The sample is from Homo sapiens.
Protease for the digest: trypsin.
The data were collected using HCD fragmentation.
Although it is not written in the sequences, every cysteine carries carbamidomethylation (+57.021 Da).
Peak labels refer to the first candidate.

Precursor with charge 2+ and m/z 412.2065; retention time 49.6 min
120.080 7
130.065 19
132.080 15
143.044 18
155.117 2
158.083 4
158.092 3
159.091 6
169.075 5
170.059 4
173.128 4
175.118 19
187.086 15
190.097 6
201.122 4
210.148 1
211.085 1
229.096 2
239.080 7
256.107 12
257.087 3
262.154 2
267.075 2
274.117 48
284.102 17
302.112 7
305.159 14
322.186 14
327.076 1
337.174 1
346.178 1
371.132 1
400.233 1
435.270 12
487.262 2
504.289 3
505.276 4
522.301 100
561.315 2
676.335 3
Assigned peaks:
- imm F, 120.08
- y1-NH3+, 158.09
- imm W, 159.09
- int(SL-CO), 173.13
- y1+, 175.12
- int(SL), 201.12
- a2+, 274.12
- b2-H2O+, 284.10
- b2+, 302.11
- y2-NH3+, 305.16
- y2+, 322.19
- y5-NH3++, 346.18
- b3-H2O+, 371.13
- y3+, 435.27
- y4-H2O+, 504.29
- y4-NH3+, 505.28
- y4+, 522.30
Call: DWSLFR, very likely
Mods: none
Chemical formula: C39H54N10O10
Precursor error: -4.8 ppm
Protein: GPI-anchor transamidase component PIGT (PIGT, Q969N2)
Species: Homo sapiens
Observed mass: 822.398 Da